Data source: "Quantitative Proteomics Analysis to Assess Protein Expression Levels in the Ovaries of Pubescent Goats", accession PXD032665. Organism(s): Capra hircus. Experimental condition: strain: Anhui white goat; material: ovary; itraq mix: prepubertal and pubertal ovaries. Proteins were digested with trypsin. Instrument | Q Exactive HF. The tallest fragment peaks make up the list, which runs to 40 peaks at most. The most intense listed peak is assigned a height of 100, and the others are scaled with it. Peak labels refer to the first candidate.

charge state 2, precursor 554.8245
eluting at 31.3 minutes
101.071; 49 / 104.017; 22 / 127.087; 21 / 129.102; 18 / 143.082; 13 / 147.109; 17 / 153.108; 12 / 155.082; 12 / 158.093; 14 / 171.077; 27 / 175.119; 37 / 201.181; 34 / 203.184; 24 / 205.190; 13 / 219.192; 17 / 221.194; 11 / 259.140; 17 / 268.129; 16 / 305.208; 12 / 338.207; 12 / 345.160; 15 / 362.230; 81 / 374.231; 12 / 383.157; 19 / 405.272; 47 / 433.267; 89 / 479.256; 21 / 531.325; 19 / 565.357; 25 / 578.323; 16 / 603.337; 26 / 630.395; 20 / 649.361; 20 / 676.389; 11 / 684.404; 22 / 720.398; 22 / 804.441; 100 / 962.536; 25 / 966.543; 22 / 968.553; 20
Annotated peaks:
mz,ion
158.093,y1-NH3
175.119,y1
259.140,y2-NH3
479.256,b1
531.325,y5
578.323,b2
630.395,y6
649.361,b3
720.398,b4
Top candidate: (itraq8)-C(pam)VAALTR, 90%
Modified residues: an iTRAQ 8-plex tag on the N-terminus and propionamide on C1 | Precursor mass error: -2.9 ppm | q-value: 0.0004 | Observed mass: 1107.634 Da | Residues whose order the peaks leave open: L5-T6